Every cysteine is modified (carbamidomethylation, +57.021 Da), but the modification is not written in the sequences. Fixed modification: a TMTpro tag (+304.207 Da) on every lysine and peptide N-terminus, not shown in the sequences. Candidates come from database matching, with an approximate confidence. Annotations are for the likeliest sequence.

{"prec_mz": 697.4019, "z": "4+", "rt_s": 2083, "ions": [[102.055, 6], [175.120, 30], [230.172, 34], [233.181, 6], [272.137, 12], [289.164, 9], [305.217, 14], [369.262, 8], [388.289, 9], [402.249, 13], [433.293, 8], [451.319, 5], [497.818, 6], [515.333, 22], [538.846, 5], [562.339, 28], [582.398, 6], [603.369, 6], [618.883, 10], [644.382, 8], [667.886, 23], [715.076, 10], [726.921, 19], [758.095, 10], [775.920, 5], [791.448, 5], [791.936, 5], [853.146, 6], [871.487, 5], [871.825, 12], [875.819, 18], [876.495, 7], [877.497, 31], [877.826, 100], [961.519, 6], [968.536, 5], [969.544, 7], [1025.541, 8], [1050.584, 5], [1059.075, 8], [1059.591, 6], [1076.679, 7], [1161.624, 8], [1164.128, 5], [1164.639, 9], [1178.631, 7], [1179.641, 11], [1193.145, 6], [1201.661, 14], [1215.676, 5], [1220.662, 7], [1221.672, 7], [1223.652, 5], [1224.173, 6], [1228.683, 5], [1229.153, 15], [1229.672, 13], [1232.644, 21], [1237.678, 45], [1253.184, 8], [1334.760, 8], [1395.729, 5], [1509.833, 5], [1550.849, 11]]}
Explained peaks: 175.120 y1 +R; 289.164 y2 +N; 402.249 y3 +I; 515.333 y4 +I; 644.382 y5 +E; 1076.679 y6 +K; 538.846 y6 2+; 603.369 y7 2+ +E; 1334.760 y8 +E; 667.886 y8 2+; 1550.849 y10 +TD; 775.920 y10 2+; 961.519 y13 2+ +EEL; 1025.541 y14 2+ +Q; 369.262 b1 2+ +K; 433.293 b2 2+ +Q; 497.818 b3 2+ +E; 562.339 b4 2+ +E; 618.883 b5 2+ +L; 726.921 b7 2+ +TD; 791.448 b8 2+ +E; 715.076 b10 3+ +EK; 758.095 b11 3+ +E; 871.487 b14 3+ +IIN; 272.137 y2-NH3; 102.055 imm(E); 305.217 whole tag; 871.825 b14 3+ iso1
Best candidate: KQEELTDEEKEIINR
Certainty: 99%
Close rivals: none
PTMs: only the fixed ones
Formula: C102[13C]21H207N25[15N]6O40
Error: +5.1 ppm
Matched intensity: 40%
Cleavages seen: 13 of 14
Organism: Mus musculus
Order taken from the database: T6-D7

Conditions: The analysed material came from Mus musculus. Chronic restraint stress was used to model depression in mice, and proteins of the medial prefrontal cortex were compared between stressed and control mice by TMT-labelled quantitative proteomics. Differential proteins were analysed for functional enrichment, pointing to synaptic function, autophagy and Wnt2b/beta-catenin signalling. Recorded for this sample: material: medial prefrontal cortex. Digest: trypsin. Mass spectrometer used: Orbitrap Fusion Lumos.